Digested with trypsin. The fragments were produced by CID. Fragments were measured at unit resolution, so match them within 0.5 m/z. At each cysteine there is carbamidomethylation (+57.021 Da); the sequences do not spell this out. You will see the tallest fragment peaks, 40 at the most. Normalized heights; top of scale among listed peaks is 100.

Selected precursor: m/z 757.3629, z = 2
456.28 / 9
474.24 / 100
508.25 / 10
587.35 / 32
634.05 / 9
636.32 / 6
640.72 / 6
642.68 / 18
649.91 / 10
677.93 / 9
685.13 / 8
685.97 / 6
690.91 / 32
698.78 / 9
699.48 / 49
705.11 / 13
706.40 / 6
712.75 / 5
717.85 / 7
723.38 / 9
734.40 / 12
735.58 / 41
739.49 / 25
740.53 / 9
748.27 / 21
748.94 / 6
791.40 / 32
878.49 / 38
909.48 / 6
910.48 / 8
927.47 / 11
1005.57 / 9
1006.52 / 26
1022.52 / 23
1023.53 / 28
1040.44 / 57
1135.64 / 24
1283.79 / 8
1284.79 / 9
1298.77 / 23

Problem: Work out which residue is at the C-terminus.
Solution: Lysine, symbol K.

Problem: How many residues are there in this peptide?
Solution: Residue count: 13.

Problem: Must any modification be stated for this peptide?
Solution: No, none to report.

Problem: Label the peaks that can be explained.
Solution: {"y4": 474.24, "y5": 587.35, "y6": 734.40, "y7": 791.40, "y8": 878.49, "y9": 1006.52, "y10": 1135.64, "y11": 1298.77, "y11²⁺": 649.91, "b4": 508.25, "b5": 636.32, "b6": 723.38, "b8": 927.47, "b9": 1040.44, "y4-H2O": 456.28, "b6-NH3": 706.40, "b8-H2O": 909.48, "b8-NH3": 910.48, "b9-H2O": 1022.52, "b9-NH3": 1023.53, "p-H2O²⁺": 748.27}

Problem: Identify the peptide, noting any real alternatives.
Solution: {"NTYEQSGFLPTEK": "99%"}

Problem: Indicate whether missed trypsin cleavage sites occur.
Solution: No site was missed.

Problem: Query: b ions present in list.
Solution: b4, b5, b6, b8 and b9.